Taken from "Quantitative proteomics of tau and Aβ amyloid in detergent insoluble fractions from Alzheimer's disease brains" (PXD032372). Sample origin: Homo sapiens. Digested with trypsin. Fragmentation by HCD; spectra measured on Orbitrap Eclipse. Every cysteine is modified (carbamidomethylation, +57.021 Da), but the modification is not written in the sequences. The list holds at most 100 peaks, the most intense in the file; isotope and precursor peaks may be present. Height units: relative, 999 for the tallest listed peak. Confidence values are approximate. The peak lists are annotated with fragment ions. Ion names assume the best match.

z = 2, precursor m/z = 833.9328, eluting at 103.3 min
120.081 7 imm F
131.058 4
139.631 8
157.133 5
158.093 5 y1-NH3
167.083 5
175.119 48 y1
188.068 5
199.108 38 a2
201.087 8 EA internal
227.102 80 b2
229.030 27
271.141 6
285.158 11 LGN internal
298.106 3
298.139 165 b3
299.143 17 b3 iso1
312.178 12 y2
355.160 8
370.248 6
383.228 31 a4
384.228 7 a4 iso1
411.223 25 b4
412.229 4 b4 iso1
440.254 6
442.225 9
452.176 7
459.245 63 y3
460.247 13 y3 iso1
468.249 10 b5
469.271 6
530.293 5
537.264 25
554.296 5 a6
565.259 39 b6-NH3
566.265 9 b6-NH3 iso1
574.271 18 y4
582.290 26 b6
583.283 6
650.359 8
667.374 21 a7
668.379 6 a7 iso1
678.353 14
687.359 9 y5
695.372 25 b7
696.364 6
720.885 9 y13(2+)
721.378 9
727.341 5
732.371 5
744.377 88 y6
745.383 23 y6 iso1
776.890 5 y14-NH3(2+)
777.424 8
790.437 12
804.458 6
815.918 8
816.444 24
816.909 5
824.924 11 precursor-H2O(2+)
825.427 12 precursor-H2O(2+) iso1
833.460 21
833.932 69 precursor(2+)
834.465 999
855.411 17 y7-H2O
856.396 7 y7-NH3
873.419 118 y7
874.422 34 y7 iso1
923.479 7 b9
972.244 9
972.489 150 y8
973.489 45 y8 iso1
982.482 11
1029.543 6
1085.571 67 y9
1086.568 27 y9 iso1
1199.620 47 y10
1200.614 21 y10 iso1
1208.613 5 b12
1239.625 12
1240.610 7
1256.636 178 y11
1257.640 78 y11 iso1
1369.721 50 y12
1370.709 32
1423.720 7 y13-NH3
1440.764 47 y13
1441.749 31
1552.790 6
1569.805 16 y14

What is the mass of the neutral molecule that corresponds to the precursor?
It comes to 1665.851 Da, via (m/z − 1.00728) × 2.

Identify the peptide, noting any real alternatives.
PEALGNLVEGLDFHR, confident, 99%